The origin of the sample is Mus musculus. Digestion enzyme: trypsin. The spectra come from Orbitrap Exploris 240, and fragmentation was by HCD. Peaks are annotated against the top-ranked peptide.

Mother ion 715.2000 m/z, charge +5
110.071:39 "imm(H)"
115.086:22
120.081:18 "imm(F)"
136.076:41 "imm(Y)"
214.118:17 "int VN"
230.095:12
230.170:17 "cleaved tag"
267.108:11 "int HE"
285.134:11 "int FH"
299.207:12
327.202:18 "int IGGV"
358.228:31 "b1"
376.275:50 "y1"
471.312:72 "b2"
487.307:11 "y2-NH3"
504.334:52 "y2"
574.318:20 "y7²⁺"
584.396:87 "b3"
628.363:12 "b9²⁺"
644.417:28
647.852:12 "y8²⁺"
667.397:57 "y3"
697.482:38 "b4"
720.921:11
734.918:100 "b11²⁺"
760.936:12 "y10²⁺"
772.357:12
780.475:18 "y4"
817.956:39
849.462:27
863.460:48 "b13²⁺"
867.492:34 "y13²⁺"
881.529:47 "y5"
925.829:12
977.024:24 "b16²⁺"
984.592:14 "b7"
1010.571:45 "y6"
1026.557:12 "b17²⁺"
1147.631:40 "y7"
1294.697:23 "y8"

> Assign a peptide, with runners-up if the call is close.
  [TMT6plex]-QLLLTADDRVNPC[Carbamidomethyl]IGGVILFHETLYQK[TMT6plex]: confident, 99%

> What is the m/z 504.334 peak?
The m/z 504.334 peak is y2, meaning the last 2 residues (QK), charge 1+.

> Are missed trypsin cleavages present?
The sequence shows 1: after R9.